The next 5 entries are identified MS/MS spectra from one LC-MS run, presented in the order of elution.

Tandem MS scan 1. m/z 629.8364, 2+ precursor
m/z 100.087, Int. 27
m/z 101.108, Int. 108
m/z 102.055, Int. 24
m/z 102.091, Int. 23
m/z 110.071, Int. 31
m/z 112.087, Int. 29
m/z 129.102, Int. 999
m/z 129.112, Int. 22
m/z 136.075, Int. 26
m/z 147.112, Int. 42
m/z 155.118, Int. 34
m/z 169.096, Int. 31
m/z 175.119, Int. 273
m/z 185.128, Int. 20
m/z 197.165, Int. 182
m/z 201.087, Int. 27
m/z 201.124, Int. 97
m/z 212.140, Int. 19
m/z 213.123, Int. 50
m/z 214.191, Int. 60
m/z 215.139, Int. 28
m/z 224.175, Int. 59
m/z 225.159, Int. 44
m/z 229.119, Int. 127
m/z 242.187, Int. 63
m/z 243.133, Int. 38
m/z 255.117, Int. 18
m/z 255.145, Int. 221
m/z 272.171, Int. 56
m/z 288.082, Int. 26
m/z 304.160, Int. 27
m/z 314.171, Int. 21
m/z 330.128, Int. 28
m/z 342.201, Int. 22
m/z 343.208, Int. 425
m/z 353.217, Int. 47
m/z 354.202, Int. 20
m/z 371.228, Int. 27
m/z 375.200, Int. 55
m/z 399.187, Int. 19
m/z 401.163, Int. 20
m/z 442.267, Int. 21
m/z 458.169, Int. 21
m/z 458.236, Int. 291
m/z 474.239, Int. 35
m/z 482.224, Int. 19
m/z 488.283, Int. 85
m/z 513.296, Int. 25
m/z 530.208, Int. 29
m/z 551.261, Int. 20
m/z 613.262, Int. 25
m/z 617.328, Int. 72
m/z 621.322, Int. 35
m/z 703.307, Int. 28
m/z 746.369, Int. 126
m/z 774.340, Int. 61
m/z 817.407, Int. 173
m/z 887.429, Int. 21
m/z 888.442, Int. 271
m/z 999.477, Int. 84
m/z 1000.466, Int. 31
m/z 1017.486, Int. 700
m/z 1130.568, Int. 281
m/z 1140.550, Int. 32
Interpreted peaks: 101.108 = a1 | 102.055 = imm(E) | 112.087 = imm(R-NH3) | 129.112 = imm(R) | 175.119 = y1 | 185.128 = int(IA) | 201.087 = int(EA) | 214.191 = a2 | 215.139 = int(IE-CO) | 224.175 = b2-H2O | 225.159 = b2-NH3 | 242.187 = b2 | 243.133 = int(IE) | 304.160 = y2 | 314.171 = int(IEA) | 330.128 = int(AEE) | 353.217 = b3-H2O | 354.202 = b3-NH3 | 371.228 = b3 | 375.200 = y3 | 442.267 = b4 | 488.283 = y4 | 617.328 = y5 | 621.322 = parent-NH3++ | 746.369 = y6 | 817.407 = y7 | 888.442 = y8 | 999.477 = y9-H2O | 1000.466 = y9-NH3 | 1017.486 = y9 | 1130.568 = y10
Candidate sequences:
1. KIEAAEEIAER (confident, 99%)
Monoisotopic mass: 1257.6565 Da; Mass error: +1.4 ppm; Intensity explained: 48%; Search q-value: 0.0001; Residues whose order the peaks leave open: none

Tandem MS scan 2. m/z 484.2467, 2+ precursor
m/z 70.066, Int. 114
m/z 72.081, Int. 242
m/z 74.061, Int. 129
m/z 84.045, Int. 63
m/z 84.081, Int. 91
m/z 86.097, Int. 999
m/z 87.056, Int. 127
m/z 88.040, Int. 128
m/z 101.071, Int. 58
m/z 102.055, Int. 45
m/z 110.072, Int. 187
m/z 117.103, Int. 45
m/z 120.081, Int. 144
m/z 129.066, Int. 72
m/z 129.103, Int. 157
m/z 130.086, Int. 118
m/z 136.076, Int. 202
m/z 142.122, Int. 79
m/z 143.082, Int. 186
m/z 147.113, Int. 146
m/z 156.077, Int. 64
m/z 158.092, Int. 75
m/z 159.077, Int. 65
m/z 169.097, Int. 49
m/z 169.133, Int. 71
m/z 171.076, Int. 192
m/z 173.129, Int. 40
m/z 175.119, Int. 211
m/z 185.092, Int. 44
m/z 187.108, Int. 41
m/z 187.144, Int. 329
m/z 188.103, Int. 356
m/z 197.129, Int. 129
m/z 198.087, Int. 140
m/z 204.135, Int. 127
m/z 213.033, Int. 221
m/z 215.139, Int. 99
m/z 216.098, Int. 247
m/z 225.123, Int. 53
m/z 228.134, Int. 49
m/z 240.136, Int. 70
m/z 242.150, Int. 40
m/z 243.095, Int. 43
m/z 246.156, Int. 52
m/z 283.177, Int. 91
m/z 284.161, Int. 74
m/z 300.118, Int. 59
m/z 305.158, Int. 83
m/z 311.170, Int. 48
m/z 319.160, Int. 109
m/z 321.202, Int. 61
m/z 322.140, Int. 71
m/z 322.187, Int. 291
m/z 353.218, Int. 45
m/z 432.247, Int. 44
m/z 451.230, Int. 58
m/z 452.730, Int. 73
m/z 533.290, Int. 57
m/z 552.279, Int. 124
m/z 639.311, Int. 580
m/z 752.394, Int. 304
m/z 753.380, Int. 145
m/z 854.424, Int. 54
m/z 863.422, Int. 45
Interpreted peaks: 74.061 = imm(T) | 84.045 = imm(E-H2O) | 86.097 = imm(L/I) | 87.056 = a1 | 102.055 = imm(E) | 120.081 = imm(F) | 158.092 = y1-NH3 | 175.119 = y1 | 187.144 = int(TL-CO) | 188.103 = a2 | 197.129 = int(TL-H2O) | 198.087 = b2-H2O | 215.139 = int(TL) | 216.098 = b2 | 305.158 = y2-NH3 | 311.170 = b3-H2O | 322.187 = y2 | 451.230 = y3 | 552.279 = y4 | 639.311 = y5 | 752.394 = y6
Candidate sequences:
1. NTLSTEFR (confident, 99%)
Monoisotopic mass: 966.4771 Da; Mass error: +1.8 ppm; Intensity explained: 54%; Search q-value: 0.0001; Residues whose order the peaks leave open: N1-T2

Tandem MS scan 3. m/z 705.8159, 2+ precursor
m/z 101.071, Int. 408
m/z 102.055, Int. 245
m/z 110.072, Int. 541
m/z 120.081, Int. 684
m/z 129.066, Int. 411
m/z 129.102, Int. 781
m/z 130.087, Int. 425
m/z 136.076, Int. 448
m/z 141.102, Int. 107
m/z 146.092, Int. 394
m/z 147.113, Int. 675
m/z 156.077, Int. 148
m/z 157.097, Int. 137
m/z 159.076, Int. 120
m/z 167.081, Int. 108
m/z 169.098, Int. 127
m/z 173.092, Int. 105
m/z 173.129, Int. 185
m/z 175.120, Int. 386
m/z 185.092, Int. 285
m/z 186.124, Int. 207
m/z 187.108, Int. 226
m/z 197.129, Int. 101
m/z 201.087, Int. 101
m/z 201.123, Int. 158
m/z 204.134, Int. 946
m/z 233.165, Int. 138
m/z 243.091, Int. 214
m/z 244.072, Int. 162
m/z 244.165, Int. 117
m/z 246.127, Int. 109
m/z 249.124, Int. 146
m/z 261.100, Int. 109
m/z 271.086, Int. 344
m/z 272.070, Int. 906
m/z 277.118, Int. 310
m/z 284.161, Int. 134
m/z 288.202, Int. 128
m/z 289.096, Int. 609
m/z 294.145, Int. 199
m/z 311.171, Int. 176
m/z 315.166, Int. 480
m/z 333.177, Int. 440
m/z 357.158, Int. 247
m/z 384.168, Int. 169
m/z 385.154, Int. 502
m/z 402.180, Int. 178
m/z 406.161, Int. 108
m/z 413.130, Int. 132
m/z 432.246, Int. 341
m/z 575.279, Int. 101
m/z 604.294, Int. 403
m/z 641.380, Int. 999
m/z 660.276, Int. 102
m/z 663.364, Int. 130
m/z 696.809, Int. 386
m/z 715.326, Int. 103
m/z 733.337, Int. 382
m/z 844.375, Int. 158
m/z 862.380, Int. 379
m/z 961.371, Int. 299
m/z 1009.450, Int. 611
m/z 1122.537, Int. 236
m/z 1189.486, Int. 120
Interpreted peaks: 101.071 = a1 | 102.055 = imm(E) | 120.081 = imm(F) | 129.102 = y1-H2O | 130.087 = y1-NH3 | 147.113 = y1 | 186.124 = y2-H2O | 187.108 = y2-NH3 | 204.134 = y2 | 249.124 = int(FE-CO) | 261.100 = a2 | 271.086 = b2-H2O | 272.070 = b2-NH3 | 277.118 = int(FE) | 289.096 = b2 | 315.166 = y3-H2O | 333.177 = y3 | 384.168 = b3-H2O | 385.154 = b3-NH3 | 402.180 = b3 | 406.161 = int(FEE) | 432.246 = y4 | 604.294 = y6 | 660.276 = b5-H2O | 696.809 = parent-H2O++ | 715.326 = y7-H2O | 733.337 = y7 | 844.375 = y8-H2O | 862.380 = y8 | 961.371 = b8-H2O | 1009.450 = y9 | 1122.537 = y10 | 1189.486 = b10-H2O
Candidate sequences:
1. QC[+57.0215]IFEEGDVEGK (confident, 99%)
Monoisotopic mass: 1409.6133 Da; Mass error: +2.8 ppm; Intensity explained: 64%; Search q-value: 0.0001; Residues whose order the peaks leave open: Q1-C2, G7-D8

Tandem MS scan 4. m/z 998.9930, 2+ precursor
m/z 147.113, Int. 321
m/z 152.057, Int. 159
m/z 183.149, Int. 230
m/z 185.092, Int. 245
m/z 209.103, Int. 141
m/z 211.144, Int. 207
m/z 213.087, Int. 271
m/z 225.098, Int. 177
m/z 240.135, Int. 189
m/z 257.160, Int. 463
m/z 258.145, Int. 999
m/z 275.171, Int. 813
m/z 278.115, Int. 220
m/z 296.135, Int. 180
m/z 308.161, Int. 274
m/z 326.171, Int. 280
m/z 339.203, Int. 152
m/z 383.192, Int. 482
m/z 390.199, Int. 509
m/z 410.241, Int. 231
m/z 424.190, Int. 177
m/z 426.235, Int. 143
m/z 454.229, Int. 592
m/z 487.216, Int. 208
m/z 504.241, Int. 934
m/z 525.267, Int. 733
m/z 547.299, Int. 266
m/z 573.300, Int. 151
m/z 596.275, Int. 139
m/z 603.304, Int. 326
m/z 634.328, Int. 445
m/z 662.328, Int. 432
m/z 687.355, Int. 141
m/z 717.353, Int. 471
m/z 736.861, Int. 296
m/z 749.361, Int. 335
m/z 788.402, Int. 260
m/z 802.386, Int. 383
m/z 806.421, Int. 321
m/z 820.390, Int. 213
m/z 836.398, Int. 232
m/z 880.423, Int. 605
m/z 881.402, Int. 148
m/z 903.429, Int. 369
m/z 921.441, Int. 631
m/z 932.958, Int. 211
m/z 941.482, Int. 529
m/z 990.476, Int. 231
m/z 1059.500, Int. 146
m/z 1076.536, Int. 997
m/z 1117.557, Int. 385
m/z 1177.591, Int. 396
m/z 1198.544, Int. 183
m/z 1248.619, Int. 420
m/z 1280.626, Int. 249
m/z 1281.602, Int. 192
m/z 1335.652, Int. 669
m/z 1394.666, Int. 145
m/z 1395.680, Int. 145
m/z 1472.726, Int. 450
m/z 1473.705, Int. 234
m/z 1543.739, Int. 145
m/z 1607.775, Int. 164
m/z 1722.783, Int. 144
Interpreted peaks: 147.113 = y1 | 183.149 = int(PL-CO) | 185.092 = a2 | 209.103 = int(AH) | 211.144 = int(PL) | 213.087 = b2 | 225.098 = int(HS) | 257.160 = y2-H2O | 258.145 = y2-NH3 | 275.171 = y2 | 278.115 = int(YN) | 296.135 = int(AHS) | 308.161 = b3-H2O | 326.171 = b3 | 339.203 = int(PLGA) | 383.192 = b4 | 390.199 = y3 | 410.241 = int(PLGAA) | 426.235 = a5 | 454.229 = b5 | 487.216 = y4-NH3 | 504.241 = y4 | 525.267 = b6 | 547.299 = int(PLGAAH) | 573.300 = int(PVYNV) | 603.304 = y5 | 634.328 = a7 | 662.328 = b7 | 717.353 = y6 | 736.861 = y13++ | 749.361 = b8 | 802.386 = b9-H2O | 820.390 = b9 | 836.398 = y16++ | 880.423 = y7 | 903.429 = b10-H2O | 921.441 = b10 | 932.958 = y18-NH3++ | 941.482 = y18++ | 990.476 = parent-NH3++ | 1059.500 = y9-NH3 | 1076.536 = y9 | 1117.557 = b12 | 1177.591 = y10 | 1248.619 = y11 | 1280.626 = b13 | 1335.652 = y12 | 1394.666 = b14 | 1395.680 = b14 13C | 1472.726 = y13 | 1543.739 = y14 | 1607.775 = b16 | 1722.783 = b17
Candidate sequences:
1. DPLGAAHSATPVYNVNDQK (confident, 99%)
Monoisotopic mass: 1995.9650 Da; Mass error: +3.2 ppm; Intensity explained: 90%; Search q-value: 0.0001; Residues whose order the peaks leave open: P11-V12

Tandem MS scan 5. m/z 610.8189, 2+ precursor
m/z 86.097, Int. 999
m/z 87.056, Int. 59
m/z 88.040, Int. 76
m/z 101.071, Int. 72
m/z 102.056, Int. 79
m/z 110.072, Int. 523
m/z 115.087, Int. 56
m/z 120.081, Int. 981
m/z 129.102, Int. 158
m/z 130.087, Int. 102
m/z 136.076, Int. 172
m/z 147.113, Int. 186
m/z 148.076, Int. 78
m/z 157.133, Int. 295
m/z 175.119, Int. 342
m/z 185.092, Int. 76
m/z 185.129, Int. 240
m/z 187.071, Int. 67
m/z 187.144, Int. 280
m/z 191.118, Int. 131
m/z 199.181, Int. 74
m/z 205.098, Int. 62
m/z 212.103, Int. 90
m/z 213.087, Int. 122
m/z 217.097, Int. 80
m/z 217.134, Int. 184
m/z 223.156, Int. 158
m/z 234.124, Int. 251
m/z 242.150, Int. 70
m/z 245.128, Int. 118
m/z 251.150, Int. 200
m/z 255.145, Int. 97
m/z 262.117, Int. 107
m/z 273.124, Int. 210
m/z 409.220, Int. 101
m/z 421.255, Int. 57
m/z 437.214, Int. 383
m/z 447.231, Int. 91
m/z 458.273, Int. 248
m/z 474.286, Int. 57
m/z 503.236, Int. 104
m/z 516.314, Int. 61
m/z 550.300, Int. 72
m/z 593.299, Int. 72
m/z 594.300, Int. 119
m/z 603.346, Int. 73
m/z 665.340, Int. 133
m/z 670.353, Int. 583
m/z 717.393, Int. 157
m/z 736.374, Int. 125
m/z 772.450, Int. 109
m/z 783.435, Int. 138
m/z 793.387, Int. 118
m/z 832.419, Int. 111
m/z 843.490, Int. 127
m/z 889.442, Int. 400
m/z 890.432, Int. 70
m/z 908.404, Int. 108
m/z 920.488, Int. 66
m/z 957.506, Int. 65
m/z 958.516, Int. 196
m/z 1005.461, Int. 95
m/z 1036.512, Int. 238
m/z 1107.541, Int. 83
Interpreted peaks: 86.097 = imm(L/I) | 87.056 = imm(N) | 88.040 = imm(D) | 102.056 = imm(E) | 120.081 = imm(F) | 157.133 = a2 | 175.119 = y1 | 185.129 = b2 | 516.314 = y4 | 603.346 = y5 | 717.393 = y6 | 832.419 = y7 | 889.442 = y8 | 1036.512 = y9 | 1107.541 = y10
Candidate sequences:
1. LAFGDNSEVIR (confident, 99%)
Monoisotopic mass: 1219.6197 Da; Mass error: +2.9 ppm; Intensity explained: 38%; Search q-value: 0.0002; Residues whose order the peaks leave open: E8-I10

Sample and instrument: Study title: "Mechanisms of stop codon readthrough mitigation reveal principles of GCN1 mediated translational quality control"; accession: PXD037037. Species listed for the study: Caenorhabditis elegans and Homo sapiens. Protease for the digest: trypsin. Fragment spectra were generated by HCD and measured on Q Exactive HF.